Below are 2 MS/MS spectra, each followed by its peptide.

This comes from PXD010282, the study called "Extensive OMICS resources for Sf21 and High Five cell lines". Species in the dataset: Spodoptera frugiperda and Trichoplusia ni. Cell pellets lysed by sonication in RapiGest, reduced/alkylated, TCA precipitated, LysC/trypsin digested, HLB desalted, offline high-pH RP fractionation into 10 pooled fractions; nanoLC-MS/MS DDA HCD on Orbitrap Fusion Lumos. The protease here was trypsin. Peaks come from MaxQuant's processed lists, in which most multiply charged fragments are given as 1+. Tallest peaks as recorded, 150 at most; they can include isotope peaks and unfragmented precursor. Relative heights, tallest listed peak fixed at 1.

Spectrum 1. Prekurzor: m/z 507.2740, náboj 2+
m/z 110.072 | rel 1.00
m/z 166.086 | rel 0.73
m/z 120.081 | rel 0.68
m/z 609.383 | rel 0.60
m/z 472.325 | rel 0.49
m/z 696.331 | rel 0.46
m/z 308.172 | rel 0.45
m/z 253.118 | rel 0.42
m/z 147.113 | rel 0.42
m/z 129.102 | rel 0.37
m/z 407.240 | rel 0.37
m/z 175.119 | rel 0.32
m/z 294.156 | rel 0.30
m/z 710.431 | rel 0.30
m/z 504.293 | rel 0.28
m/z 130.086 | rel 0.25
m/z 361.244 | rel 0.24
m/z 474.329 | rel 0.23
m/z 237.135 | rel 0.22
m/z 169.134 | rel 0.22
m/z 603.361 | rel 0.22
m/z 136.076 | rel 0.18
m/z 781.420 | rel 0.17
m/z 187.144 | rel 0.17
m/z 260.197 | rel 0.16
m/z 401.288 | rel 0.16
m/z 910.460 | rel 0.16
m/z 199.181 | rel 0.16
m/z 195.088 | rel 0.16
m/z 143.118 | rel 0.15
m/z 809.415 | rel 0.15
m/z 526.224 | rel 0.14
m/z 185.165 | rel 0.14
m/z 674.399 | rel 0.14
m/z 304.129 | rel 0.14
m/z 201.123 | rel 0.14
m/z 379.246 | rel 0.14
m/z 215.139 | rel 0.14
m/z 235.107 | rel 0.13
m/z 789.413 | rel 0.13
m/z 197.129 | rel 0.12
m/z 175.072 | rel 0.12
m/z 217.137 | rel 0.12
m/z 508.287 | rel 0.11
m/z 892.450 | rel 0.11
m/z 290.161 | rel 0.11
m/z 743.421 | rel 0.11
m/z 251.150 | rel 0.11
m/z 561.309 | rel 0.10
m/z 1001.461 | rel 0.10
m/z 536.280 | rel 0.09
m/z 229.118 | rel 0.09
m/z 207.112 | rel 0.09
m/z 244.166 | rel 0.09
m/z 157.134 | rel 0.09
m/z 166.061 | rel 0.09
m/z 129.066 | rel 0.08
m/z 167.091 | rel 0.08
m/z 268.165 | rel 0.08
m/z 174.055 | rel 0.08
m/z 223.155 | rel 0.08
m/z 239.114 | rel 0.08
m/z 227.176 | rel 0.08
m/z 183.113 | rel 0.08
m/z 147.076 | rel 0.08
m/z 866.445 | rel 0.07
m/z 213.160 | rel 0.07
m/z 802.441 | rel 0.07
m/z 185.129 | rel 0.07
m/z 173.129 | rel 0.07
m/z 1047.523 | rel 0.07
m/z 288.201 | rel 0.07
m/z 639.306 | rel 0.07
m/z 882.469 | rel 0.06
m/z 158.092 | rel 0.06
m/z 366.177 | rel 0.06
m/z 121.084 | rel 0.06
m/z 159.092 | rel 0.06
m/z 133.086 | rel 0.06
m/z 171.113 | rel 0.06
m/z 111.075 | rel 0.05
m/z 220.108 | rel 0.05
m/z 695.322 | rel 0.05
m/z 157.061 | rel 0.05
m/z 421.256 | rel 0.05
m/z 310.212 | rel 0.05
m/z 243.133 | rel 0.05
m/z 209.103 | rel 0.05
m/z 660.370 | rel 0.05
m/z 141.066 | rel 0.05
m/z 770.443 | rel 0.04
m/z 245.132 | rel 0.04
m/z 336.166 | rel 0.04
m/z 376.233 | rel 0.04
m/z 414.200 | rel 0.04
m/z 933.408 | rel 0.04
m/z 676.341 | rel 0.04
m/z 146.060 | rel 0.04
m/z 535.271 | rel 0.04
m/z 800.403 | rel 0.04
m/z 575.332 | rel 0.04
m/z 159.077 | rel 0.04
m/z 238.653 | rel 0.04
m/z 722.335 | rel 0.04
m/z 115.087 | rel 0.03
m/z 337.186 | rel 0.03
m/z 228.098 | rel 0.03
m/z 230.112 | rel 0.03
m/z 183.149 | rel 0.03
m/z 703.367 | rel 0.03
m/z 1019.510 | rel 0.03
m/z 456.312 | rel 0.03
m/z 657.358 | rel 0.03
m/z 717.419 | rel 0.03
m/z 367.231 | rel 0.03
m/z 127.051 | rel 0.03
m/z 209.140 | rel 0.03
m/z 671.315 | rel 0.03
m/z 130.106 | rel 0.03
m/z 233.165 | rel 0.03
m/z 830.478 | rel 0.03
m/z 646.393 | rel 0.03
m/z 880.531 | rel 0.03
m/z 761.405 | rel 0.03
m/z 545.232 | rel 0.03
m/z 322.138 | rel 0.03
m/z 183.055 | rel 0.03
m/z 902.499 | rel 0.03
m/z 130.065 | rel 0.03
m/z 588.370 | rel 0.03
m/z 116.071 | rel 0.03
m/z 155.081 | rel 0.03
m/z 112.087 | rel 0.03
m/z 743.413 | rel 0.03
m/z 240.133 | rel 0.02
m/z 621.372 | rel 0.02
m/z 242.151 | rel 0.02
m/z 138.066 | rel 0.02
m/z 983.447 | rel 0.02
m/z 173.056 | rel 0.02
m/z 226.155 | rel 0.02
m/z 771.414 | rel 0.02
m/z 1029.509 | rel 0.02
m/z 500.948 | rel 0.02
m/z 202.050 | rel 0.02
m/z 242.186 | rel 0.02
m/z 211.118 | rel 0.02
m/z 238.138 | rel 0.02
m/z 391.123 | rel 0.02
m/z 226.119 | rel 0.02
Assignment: VHGLPVASSF
Confidence in the match: 0.99
Chemical formula: C47H72N12O13; Monoisotopic mass: 1012.5342 Da
Explained peaks: imm(H) at 110.072 | y1+ at 166.086 | imm(F) at 120.081 | int HGL at 308.172 | y2+ at 253.118 | b4+ at 407.240 | b3+ at 294.156 | b5+ at 504.293 | b2+ at 237.135 | b6+ at 603.361 | b7+ at 674.399 | a4+ at 379.246 | y2-H2O+ at 235.107 | b8-H2O+ at 743.421 | y1+ 13C at 167.091 | int GLP at 268.165 | imm(F) 13C at 121.084 | imm(H) 13C at 111.075 | int LPV at 310.212 | int GLPV at 367.231 | a2+ at 209.140 | y3-H2O+ at 322.138 | b2+ 13C at 238.138

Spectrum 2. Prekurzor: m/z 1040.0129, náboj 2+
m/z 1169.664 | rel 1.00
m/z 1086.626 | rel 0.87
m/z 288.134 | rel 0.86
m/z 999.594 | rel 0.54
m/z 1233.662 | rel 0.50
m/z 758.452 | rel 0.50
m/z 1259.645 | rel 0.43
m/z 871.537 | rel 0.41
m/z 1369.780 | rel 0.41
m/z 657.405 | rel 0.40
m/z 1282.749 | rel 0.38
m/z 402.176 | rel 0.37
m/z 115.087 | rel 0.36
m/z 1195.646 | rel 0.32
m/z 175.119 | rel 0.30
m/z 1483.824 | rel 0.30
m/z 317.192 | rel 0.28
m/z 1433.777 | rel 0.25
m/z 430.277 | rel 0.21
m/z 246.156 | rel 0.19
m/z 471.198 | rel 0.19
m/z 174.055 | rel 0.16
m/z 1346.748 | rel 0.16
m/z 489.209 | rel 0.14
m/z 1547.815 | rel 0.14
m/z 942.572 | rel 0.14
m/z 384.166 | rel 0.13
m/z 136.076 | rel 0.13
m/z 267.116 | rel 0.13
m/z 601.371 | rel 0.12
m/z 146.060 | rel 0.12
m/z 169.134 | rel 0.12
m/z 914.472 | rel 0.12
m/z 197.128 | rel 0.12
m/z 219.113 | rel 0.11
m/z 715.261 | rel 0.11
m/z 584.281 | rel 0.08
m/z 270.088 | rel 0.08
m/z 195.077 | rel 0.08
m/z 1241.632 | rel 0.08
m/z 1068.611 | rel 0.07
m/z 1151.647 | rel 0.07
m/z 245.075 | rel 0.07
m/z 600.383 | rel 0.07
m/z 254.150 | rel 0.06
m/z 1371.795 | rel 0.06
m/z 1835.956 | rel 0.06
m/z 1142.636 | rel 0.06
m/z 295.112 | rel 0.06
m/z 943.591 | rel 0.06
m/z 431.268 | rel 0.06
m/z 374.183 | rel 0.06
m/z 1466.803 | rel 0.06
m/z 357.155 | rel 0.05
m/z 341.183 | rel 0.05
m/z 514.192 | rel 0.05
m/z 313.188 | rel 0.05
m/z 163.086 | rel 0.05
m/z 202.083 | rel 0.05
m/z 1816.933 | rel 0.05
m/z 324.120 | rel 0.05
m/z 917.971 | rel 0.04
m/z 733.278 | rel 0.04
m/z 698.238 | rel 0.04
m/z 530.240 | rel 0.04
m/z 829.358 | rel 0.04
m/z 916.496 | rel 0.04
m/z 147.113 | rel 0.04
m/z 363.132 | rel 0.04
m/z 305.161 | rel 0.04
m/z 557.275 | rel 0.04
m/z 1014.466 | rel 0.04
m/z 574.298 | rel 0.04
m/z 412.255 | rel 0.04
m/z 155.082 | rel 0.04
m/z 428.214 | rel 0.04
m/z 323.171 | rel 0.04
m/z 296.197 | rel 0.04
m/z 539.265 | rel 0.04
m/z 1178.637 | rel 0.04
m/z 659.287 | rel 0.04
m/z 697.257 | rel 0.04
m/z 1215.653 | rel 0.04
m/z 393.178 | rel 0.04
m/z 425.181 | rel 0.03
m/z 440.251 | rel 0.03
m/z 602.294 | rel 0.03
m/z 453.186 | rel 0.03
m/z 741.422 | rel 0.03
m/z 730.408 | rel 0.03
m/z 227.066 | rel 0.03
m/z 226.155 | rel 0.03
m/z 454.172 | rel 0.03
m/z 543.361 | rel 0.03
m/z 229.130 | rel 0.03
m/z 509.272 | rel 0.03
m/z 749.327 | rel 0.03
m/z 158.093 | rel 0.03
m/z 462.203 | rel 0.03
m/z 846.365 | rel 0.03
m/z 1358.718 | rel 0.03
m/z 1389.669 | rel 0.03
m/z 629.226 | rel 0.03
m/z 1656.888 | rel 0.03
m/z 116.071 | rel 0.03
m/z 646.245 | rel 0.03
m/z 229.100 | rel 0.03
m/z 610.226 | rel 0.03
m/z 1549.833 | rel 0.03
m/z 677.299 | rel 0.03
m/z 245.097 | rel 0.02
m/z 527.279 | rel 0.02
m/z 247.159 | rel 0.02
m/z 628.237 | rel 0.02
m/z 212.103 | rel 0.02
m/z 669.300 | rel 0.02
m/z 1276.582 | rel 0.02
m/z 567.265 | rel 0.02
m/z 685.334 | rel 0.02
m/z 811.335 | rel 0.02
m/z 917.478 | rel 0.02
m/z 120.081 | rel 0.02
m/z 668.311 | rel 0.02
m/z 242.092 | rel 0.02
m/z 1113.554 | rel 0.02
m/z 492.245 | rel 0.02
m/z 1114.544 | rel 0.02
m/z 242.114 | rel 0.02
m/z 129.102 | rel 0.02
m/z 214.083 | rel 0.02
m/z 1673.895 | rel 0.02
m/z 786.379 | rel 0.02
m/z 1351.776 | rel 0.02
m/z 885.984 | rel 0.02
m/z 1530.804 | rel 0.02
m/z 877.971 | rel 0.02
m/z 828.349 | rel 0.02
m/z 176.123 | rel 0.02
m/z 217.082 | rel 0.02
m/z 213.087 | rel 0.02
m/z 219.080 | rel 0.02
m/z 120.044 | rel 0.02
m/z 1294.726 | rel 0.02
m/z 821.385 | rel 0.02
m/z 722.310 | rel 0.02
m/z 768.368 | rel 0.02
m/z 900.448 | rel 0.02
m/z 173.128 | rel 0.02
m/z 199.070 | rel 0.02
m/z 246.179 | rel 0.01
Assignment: EDPW[Trp->Kynurenin]NSIM[Oxidation]SGALTGGILAAR
Confidence in the match: 0.90
Chemical formula: C88H143N25O31S; Monoisotopic mass: 2078.0103 Da
Explained peaks: y13-CH4SO+ at 1169.664 | y12+ at 1086.626 | int PW[Trp->Kynurenin] at 288.134 | y11+ at 999.594 | y13+ at 1233.662 | y8+ at 758.452 | y9+ at 871.537 | y15-CH4SO+ at 1369.780 | y7+ at 657.405 | y14-CH4SO+ at 1282.749 | int PW[Trp->Kynurenin]N at 402.176 | y1+ at 175.119 | y16-CH4SO+ at 1483.824 | y3+ at 317.192 | y15+ at 1433.777 | y4+ at 430.277 | y2+ at 246.156 | y14+ at 1346.748 | int PW[Trp->Kynurenin]NS at 489.209 | y16+ at 1547.815 | y10+ at 942.572 | y12-H2O+ at 1068.611 | b2+ at 245.075 | y6+ at 600.383 | b4-H2O+ at 514.192 | int NS at 202.083 | y18-H2O+ at 1816.933 | b3-H2O+ at 324.120 | y18++ at 917.971 | b6+ at 733.278 | int M[Oxidation]SGA at 363.132 | y13-H2O+ at 1215.653 | int PW[Trp->Kynurenin]NSI at 602.294 | y8-NH3+ at 741.422 | b2-H2O+ at 227.066 | y5+ at 543.361 | y2-NH3+ at 229.130 | int PW[Trp->Kynurenin]NSIM[Oxidation] at 749.327 | y1-NH3+ at 158.093 | int NSIM[Oxidation] at 462.203 | b7+ at 846.365 | b5-NH3+ at 629.226 | b5+ at 646.245 | y2+ 13C at 247.159 | b5-H2O+ at 628.237 | y17-CH4SO+ at 1673.895 | y18-CH4SO++ at 885.984 | y16-NH3+ at 1530.804 | b7-H2O+ at 828.349 | y1+ 13C at 176.123 | a2+ at 217.082 | int DP at 213.087